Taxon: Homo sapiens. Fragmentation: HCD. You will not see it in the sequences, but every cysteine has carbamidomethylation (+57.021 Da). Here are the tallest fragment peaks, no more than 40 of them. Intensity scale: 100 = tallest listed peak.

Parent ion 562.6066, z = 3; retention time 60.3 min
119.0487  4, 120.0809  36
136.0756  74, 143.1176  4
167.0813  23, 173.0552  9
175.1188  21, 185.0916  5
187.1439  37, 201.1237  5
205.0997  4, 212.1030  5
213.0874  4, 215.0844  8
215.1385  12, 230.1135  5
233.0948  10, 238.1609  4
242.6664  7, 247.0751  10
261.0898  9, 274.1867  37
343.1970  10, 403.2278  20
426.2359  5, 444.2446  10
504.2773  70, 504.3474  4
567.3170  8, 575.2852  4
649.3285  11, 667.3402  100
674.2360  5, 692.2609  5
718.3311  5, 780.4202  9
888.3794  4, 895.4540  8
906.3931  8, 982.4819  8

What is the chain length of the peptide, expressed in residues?
Residue count: 14.

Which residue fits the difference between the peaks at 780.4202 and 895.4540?
Measured gap 115.0338 versus residue mass 115.0269: a match to aspartate (D).

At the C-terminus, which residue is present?
Residue: arginine (R).

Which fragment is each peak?
175.1188 is y1, 274.1867 is y2, 403.2278 is y3, 504.2773 is y4, 667.3402 is y5, 780.4202 is y6, 895.4540 is y7, 982.4819 is y8, 215.1385 is b2, 343.1970 is b3, 444.2446 is b4, 575.2852 is b5, 906.3931 is b8, 649.3285 is y5-H2O, 426.2359 is b4-H2O, 888.3794 is b8-H2O, 187.1439 is a2, 205.0997 is TM-CO internal, 212.1030 is QT-H2O internal, 215.0844 is TM-H2O internal, 230.1135 is QT internal, 233.0948 is TM internal, 261.0898 is ME internal, 136.0756 is immonium Y

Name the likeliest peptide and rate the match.
TLQTMESDIYTEVR
Assignment confidence: firm, 99%